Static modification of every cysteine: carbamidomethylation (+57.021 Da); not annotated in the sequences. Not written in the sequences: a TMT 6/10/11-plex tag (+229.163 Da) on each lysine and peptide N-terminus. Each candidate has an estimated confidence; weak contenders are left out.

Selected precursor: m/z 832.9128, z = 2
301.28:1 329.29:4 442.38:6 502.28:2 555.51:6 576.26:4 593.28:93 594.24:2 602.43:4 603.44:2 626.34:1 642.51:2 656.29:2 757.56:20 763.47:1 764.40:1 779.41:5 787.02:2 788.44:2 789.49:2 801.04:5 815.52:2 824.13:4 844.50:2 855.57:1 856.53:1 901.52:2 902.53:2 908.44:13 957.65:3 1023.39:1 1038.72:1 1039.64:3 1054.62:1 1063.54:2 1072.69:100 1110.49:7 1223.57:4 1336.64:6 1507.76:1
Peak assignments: y4 593.28; y7 908.44; y9 1110.49; y10 1223.57; y11 1336.64; b1 329.29; b2 442.38; b3 555.51; b4 642.51; b5 757.56; b7 957.65; b8 1072.69; y4-NH3 576.26; b8-H2O 1054.62; a1 301.28; parent-H2O 2+ 824.13; y4 isotope 594.24
Match: VLISDSLDPCCR[Deamidated]
Confidence in the match: 40%
Next best: something unlisted - 60%
Observed mass: 1663.811 Da

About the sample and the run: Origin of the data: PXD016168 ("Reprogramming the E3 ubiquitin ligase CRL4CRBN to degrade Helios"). Sample source (organism): Homo sapiens. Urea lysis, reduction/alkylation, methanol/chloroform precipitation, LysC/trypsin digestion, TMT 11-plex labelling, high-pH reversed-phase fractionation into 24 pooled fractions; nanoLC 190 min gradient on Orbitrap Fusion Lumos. Experimental condition: run type: fraction series; strain: Jurkat; material: cells; health: T-cell acute lymphoblastic leukemia cell line; time: 4 hours; tmt channels: vehicle (DMSO) x3, ALV1 1 µM, ALV2 1 µM; fraction: 22. enzyme=trypsin. The measurements used Orbitrap Fusion Lumos as the mass spectrometer and CID for fragmentation. The fragment scans are low resolution (about ±0.5 m/z).